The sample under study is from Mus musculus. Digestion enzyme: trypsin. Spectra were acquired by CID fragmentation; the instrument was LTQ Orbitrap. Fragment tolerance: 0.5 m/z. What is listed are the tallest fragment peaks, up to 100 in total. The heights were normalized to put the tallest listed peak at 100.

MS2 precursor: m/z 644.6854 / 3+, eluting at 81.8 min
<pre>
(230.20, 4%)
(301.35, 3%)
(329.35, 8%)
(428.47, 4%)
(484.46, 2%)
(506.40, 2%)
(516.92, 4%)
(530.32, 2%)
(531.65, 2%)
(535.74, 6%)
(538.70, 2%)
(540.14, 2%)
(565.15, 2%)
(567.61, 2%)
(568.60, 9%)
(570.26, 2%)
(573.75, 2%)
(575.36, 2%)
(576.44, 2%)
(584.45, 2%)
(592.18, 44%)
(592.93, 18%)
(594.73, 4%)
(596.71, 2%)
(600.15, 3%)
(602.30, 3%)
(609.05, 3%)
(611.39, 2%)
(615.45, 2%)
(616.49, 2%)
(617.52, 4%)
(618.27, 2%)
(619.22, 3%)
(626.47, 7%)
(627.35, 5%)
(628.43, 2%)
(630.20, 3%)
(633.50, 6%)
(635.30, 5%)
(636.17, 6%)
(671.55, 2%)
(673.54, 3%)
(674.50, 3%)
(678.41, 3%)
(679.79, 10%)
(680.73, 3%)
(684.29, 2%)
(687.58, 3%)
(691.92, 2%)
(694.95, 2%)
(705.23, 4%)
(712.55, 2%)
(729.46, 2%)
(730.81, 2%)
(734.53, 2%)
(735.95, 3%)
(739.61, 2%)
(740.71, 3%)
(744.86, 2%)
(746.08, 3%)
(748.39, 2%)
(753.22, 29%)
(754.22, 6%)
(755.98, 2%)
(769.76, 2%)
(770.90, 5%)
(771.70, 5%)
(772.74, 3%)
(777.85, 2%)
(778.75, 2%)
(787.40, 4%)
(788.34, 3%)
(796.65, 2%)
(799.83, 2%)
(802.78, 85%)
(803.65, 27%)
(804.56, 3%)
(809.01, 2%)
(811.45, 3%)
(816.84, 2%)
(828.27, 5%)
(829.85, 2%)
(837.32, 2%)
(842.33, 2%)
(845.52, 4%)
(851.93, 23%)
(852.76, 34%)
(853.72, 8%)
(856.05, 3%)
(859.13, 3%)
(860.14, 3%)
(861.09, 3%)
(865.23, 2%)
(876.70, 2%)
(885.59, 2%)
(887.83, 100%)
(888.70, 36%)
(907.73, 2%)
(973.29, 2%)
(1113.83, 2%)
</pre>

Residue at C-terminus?
Lysine, written K.

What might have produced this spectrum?
SAAVVM[+15.9949]AVAQLYFHLAPK [very high, 99%]

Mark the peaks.
679.79 [y12++], 802.78 [y14++], 851.93 [y15++], 568.60 [y15+++], 887.83 [y16++], 592.18 [y16+++], 230.20 [b3+], 575.36 [b6+], 753.22 [y13++ or b14++]

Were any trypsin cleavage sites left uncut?
Missed cleavages: none.

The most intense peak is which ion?
The signal at m/z 887.83 corresponds to y16++, namely the last 16 residues (AVVMAVAQLYFHLAPK), charge 2+.

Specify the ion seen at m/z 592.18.
What appears at m/z 592.18 is y16+++, namely the last 16 residues (AVVMAVAQLYFHLAPK), charge 3+.

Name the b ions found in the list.
b3 and b6.